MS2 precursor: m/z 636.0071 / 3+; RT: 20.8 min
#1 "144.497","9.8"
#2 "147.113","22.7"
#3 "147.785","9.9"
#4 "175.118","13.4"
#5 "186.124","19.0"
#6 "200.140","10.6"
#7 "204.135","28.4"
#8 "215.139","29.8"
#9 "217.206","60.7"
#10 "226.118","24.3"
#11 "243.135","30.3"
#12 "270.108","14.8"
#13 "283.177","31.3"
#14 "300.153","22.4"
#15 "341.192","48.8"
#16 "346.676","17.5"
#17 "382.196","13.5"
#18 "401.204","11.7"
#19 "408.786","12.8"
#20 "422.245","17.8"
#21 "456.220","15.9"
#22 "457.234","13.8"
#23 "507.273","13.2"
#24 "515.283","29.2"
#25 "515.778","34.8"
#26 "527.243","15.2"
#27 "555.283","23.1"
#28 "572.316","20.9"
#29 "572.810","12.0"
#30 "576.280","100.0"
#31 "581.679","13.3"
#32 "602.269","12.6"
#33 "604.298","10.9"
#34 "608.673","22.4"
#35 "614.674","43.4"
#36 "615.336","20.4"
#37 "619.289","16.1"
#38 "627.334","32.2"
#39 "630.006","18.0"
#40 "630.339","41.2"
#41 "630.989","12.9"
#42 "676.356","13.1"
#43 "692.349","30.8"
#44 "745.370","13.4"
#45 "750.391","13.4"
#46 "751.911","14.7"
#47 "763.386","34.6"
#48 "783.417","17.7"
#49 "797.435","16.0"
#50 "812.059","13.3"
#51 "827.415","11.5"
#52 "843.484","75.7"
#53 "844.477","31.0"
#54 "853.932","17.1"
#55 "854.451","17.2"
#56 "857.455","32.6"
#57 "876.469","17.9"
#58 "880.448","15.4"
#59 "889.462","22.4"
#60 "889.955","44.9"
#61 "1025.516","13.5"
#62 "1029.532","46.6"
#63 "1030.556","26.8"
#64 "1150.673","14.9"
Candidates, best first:
1. KANIRNM(ox)SVIAHVDHGK (0.99)
Modified residues: oxidation on M7
Intensity explained: 39%
Cleavages seen: 10 of 16
Protein match: Elongation factor 2 (Eef2, P58252)
Observed mass: 1904.999 Da
Residues whose order the peaks leave open: N3-V9
Interpreted peaks:
y3: 341.192
precursor-CH4SO^3: 614.674
precursor-NH3^3: 630.339
b9^2: 515.778
y7: 763.386
y6: 692.349
y2: 204.135
b9: 1030.556
y5: 555.283
y1: 147.113
y16^2: 889.462
b10^2: 572.316
y2-H2O: 186.124
precursor-H2O^3: 630.006
y8: 876.469
b14^2: 783.417
y6^2: 346.676
y15^2: 853.932
y4: 456.220
b16^2: 880.448
b11-CH4SO: 1150.673
b8-H2O^2: 457.234
y7^2: 382.196
y7-H2O: 745.370
b7-NH3: 827.415
b2: 200.140

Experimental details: The sample analysed here came from Mus musculus. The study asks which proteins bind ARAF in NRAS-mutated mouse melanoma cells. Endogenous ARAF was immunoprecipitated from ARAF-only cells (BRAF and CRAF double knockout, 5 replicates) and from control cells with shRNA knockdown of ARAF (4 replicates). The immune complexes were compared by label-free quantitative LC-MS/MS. Experimental condition: strain: NRAS-mutated mouse melanoma cells; material: cultured melanoma cells; medium: HAM F-12 with 10% fetal bovine serum; extract: anti-ARAF immunoprecipitation, on-bead tryptic digest. The protease used was trypsin. Mass spectrometer Q Exactive HF-X, fragmentation HCD.